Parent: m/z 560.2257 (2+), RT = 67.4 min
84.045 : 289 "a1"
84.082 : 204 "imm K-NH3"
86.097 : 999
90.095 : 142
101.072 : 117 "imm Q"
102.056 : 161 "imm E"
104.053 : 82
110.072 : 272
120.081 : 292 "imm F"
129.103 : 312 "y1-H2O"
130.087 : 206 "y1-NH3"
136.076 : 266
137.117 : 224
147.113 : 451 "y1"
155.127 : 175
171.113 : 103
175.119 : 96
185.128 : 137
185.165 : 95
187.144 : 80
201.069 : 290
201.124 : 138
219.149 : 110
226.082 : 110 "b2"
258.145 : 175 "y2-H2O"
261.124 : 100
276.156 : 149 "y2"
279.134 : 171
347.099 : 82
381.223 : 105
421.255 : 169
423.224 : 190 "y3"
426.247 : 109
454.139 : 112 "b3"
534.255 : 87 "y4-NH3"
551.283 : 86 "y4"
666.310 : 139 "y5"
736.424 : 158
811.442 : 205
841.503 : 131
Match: (-17.03)-QNC(+125.05)DQFEK [near certain, 99%]
Modified residues: cyclisation to pyroglutamate on the N-terminus and N-ethylmaleimide on C3
Calculated monoisotopic mass: 1118.4339 Da
Error: +2.7 ppm
Intensity explained: 41%
Precursor neutral mass: 1118.437 Da
Stretches of unproven order: Q1-N2

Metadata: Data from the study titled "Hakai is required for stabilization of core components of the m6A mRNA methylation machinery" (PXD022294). Taxon: Drosophila melanogaster. Recorded for this sample: strain: S2R+; material: cells; silac mix: Hakai knockdown (heavy) vs lacZ control knockdown (light), forward. The sample was digested using trypsin. The measurements used Q Exactive Plus as the mass spectrometer and HCD for fragmentation.